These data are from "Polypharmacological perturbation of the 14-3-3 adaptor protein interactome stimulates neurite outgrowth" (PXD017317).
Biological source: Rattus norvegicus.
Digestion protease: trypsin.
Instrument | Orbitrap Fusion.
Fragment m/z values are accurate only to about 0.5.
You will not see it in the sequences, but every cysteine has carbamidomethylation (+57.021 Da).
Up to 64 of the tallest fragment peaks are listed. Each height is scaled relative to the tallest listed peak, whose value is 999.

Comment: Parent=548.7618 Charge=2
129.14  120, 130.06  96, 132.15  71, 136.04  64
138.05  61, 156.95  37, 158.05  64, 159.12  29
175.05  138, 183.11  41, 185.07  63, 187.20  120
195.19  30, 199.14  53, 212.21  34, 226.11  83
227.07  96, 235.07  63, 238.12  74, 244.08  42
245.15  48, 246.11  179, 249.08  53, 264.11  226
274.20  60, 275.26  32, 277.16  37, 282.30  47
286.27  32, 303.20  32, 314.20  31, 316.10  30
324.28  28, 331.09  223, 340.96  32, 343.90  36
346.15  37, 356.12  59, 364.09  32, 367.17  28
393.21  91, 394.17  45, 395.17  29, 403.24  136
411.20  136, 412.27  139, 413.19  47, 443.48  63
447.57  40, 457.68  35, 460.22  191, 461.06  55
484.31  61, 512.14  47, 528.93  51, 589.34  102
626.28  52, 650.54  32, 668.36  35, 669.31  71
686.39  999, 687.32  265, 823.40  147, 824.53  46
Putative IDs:
* SWHPEEGVR	99%
Modifications: none
Formula: C48H69N15O15
Explained intensity: 54%
Stretches of unproven order: S1-W2, G7-V8
Assigned peaks: y1 = 175.05, a2 = 246.11, y3-NH3 = 314.20, y3 = 331.09, b3-H2O = 393.21, y7-H2O^2+ or b7-H2O^2+ = 403.24, b3 = 411.20, y7^2+ or b7^2+ = 412.27, y4 = 460.22, y4 isotope = 461.06, y5 = 589.34, y6-H2O = 668.36, y6-NH3 = 669.31, y6 = 686.39, y6 isotope = 687.32, y7 = 823.40, y7 isotope = 824.53